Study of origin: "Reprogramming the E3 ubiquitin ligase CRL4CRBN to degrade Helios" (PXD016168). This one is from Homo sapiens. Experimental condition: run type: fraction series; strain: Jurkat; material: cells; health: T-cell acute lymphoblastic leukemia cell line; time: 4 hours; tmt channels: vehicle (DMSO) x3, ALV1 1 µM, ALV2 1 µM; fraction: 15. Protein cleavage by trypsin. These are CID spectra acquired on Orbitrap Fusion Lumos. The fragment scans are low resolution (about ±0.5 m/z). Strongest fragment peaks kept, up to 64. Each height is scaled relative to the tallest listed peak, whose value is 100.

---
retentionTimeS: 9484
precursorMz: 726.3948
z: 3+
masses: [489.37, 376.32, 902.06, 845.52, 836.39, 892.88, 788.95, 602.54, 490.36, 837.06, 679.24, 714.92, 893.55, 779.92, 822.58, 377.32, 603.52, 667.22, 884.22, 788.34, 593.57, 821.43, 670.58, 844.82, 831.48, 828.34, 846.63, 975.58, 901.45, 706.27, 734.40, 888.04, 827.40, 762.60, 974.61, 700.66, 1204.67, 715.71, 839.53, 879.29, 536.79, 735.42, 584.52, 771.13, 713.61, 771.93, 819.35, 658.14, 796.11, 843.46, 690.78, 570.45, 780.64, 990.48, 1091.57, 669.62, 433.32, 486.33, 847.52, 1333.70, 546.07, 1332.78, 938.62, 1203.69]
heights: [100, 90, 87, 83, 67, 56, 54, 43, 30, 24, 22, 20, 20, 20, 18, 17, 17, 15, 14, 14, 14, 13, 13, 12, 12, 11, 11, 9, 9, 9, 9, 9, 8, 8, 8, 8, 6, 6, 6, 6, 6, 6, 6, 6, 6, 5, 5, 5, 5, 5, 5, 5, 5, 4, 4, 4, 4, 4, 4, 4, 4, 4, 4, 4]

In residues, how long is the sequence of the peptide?
Peptide length = 17 residues.

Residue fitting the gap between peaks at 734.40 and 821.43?
The two peaks differ by 87.03; this matches serine (S), residue mass 87.03.

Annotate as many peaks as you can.
376.32 y(1)+ +K(+229.16); 489.37 y(2)+ +I; 845.52 y(5)+ +NEL; 974.61 y(6)+ +E; 679.24 y(10)++; 796.11 y(12)++ +FS; 734.40 b(6)+; 821.43 b(7)+ +S; 1203.69 b(11)+; 1332.78 b(12)+ +E; 667.22 b(12)++; 788.34 b(14)++ +NE; 844.82 b(15)++ +L; 584.52 y(3)-H2O+; 536.79 b(10)-H2O++; 593.57 b(11)-H2O++; 714.92 b(13)-H2O++; 602.54 y(3)+ or b(11)++; 901.45 b(16)++ or b(8)-NH3+; 377.32 y(1)+ 13C; 490.36 y(2)+ 13C; 1333.70 b(12)+ 13C

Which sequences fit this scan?
* DRDVTFSPATIENELIK(+229.16) [very high, 99%]

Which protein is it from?
Mesencephalic astrocyte-derived neurotrophic factor (MANF, P55145), residues 46 to 62.